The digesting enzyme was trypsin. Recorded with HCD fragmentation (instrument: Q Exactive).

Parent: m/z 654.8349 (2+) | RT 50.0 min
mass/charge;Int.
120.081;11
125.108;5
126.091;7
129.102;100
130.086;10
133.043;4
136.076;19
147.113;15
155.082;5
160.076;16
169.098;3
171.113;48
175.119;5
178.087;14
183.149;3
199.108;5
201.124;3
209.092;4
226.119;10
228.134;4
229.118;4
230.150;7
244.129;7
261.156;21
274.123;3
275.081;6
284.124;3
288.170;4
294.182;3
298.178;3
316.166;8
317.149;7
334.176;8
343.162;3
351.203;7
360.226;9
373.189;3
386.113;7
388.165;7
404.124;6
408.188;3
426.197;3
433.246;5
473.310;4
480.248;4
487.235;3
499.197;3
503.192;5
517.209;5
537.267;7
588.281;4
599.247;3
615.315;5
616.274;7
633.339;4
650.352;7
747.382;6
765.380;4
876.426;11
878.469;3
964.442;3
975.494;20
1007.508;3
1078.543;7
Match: (+42.01)-YKVENC(+57.02)LVNK, 0.85
Monoisotopic mass: 1307.6544 Da; Mass error: +0.7 ppm; Matched intensity: 57%; Backbone bonds with an ion: 8 of 9; Observed mass: 1307.655 Da; Residues the ladder does not order: Y1-K2
Ions assigned: y1-H2O = 129.102; y1-NH3 = 130.086; Imm-C(cam) = 133.043; Imm-Y = 136.076; y1 = 147.113; a1 = 178.087; y2-NH3 = 244.129; y2 = 261.156; b2-H2O = 316.166; b2-NH3 = 317.149; b2 = 334.176; VEN internal = 343.162; y3 = 360.226; C(+57.02)LV internal = 373.189; ENC(+57.02)-H2O internal = 386.113; NC(+57.02)L internal = 388.165; ENC(+57.02) internal = 404.124; b3 = 433.246; y4 = 473.310; NC(+57.02)LV internal = 487.235; VENC(+57.02) internal = 503.192; ENC(+57.02)L internal = 517.209; y5 = 633.339; y6 = 747.382; y7 = 876.426; y8 = 975.494